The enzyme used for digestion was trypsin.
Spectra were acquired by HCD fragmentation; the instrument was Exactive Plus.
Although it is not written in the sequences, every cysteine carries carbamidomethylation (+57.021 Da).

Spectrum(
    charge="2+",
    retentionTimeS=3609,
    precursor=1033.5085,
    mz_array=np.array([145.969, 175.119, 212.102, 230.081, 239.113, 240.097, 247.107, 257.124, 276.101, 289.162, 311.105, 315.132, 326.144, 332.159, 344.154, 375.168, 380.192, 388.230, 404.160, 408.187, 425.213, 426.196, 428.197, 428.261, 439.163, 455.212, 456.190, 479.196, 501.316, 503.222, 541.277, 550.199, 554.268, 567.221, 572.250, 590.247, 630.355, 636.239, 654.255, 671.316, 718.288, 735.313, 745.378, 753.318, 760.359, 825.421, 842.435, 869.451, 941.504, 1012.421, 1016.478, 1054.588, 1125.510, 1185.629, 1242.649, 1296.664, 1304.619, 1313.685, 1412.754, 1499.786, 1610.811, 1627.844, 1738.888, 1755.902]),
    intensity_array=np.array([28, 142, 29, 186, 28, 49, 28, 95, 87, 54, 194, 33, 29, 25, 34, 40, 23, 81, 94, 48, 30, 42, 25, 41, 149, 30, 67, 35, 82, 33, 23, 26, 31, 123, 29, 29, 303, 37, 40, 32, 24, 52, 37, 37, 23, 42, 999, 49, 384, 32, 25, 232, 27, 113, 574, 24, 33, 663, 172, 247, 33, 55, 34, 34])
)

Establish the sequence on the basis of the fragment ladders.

With a charge of 2+, the precursor at m/z 1033.5085 amounts to 2065.002 Da as a neutral molecule.

Stepping through the y ions from the C-terminus, beginning from water plus a proton (19.018):
y1 175.119: +156.101 = R
y2 289.162: +114.043 = N
y3 388.230: +99.068 = V
y4 501.316: +113.086 = L/I
y5 630.355: +129.039 = E
y6 745.378: +115.023 = D
y7 842.435: +97.057 = P
y8 941.504: +99.069 = V
y9 1054.588: +113.084 = L/I
y10 1185.629: +131.041 = M
y11 1242.649: +57.020 = G
y12 1313.685: +71.036 = A
y13 1412.754: +99.069 = V
y14 1499.786: +87.032 = S
y15 1627.844: +128.058 = Q
y16 1755.902: +128.058 = Q
End of the y ladder to MH+: 310.11 = a gap consistent with M(+15.99) + Y

b series | from N-terminus | start H+ (1.007):
b2 311.105: +310.098 = a gap consistent with M(+15.99) + Y
b3 439.163: +128.058 = Q
b4 567.221: +128.058 = Q
b5 654.255: +87.034 = S
b6 753.318: +99.063 = V
b? 1012.421: +259.103 = a gap consistent with C(+57.02) + V, or M + Q
b? 1125.510: +113.089 = L/I

Together the steps give <310.098>QQSVAGMLVPDELVNR, with each open stretch written as its mass. L is written for L/I.

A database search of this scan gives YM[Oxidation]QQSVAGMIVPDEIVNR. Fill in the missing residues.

- YM[Oxidation]: calculated 310.099, observed 310.098
Whole peptide: calculated 2064.997 Da, measured 2065.002.

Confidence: 99%
Annotated peaks: 175.119 is y1 | 247.107 is b2-CH4SO | 257.124 is int. QQ | 276.101 is int. M[Oxidation]Q | 289.162 is y2 | 311.105 is b2 | 326.144 is int. QQS-H2O | 344.154 is int. QQS | 375.168 is b3-CH4SO | 388.230 is y3 | 404.160 is int. M[Oxidation]QQ | 439.163 is b3 | 455.212 is int. PDEI | 501.316 is y4 | 503.222 is b4-CH4SO | 550.199 is b4-NH3 | 567.221 is b4 | 630.355 is y5 | 636.239 is b5-H2O | 654.255 is b5 | 735.313 is b6-H2O | 745.378 is y6 | 753.318 is b6 | 760.359 is b7-CH4SO | 842.435 is y7 | 869.451 is y16-H2O++ | 941.504 is y8 | 1012.421 is b9 | 1054.588 is y9 | 1125.510 is b10 | 1185.629 is y10 | 1242.649 is y11 | 1296.664 is y12-NH3 | 1313.685 is y12 | 1412.754 is y13 | 1499.786 is y14 | 1610.811 is y15-NH3 | 1627.844 is y15 | 1738.888 is y16-NH3 | 1755.902 is y16